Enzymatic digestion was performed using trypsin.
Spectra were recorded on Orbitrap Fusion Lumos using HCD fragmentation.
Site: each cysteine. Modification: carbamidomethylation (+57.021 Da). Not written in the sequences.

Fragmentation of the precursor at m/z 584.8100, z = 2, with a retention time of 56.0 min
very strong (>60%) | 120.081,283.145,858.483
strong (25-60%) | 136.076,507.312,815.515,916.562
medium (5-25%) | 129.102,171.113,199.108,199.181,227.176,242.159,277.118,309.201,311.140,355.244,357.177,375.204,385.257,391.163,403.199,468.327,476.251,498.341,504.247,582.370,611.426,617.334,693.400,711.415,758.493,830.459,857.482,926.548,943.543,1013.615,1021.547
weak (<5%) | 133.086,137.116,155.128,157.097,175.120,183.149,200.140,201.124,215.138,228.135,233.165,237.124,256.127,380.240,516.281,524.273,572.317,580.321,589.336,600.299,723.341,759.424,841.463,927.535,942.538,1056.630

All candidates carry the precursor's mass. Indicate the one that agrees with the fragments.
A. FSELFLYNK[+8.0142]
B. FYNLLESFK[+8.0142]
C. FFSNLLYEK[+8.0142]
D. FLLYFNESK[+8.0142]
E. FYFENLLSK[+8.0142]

Result: E, FYFENLLSK[+8.0142]. Looking at matched b and y ions, we get 2 for A, 4 for B, 2 for C, 3 for D and 9 for E.

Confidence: near certain
Annotation: 858.483 (y7) | 283.145 (a2) | 120.081 (imm F) | 136.076 (imm Y) | 711.415 (y6) | 1021.547 (y8) | 311.140 (b2) | 391.163 (FEN internal) | 242.159 (y2) | 504.247 (FENL internal) | 355.244 (y3) | 199.181 (LL-CO internal) | 582.370 (y5) | 227.176 (LL internal) | 357.177 (ENL internal) | 277.118 (FE internal) | 693.400 (y6-H2O) | 468.327 (y4) | 228.135 (NL internal) | 155.128 (y1) | 201.124 (LS internal) | 137.116 (y1-H2O) | 200.140 (NL-CO internal) | 841.463 (y7-NH3)